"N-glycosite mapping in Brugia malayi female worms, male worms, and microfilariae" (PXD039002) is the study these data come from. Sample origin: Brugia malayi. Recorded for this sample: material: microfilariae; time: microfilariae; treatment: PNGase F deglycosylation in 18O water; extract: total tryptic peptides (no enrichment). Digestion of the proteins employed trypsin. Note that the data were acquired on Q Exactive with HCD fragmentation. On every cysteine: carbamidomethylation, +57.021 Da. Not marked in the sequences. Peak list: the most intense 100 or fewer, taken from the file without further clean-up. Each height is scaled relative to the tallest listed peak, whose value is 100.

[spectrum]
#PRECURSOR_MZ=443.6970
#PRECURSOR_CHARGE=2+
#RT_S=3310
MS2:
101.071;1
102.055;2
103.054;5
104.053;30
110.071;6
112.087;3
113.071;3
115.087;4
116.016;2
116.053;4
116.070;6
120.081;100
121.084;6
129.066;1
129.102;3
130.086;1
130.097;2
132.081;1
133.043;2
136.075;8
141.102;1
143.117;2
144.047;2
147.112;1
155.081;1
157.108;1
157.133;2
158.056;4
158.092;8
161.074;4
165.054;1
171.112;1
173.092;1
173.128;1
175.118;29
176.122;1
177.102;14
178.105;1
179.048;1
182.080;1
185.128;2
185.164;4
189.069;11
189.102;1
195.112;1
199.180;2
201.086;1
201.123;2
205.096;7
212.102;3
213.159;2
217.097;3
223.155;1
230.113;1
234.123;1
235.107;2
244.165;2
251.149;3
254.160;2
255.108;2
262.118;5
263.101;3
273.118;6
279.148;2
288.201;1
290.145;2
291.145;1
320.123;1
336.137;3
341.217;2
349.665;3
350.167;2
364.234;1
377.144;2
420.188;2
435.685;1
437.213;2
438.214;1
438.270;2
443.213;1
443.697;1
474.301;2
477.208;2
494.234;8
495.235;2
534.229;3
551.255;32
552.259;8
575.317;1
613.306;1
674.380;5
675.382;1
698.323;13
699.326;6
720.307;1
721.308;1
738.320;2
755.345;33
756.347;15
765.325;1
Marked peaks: y1 = 175.118 | y2 = 290.145 | y3 = 437.213 | y4 = 494.234 | y5 = 551.255 | y6 = 698.323 | y6²⁺ = 349.665 | y7 = 755.345 | b2 = 189.069 | b3 = 336.137 | y1-H2O = 157.108 | y1-NH3 = 158.092 | y2-NH3 = 273.118 | y3-NH3 = 420.188 | y4-NH3 = 477.208 | y5-NH3 = 534.229 | y7-NH3 = 738.320 | a2 = 161.074 | precursor²⁺ = 443.697 | internal GF-CO = 177.102 | internal GF = 205.096 | internal FD-CO = 235.107 | internal GFG = 262.118 | internal FD = 263.101 | internal GFD = 320.123 | internal GGFD = 377.144 | M immonium = 104.053 | R-NH3 immonium = 112.087 | F immonium = 120.081 | F immonium 13C = 121.084 | y1 13C = 176.122 | internal GF-CO 13C = 178.105 | y6²⁺ 13C = 350.167 | y3 13C = 438.214 | y4 13C = 495.235 | y5 13C = 552.259 | y6 13C = 699.326 | y7 13C = 756.347
Best candidate: MGFGGFDR
Probability: 99%
Mods: none
Elemental formula: C39H55N11O11S
Calculated monoisotopic mass: 885.3803 Da
Backbone bonds with an ion: 7 of 7
Observed mass: 885.379 Da
Order not fixed by the main ion series: none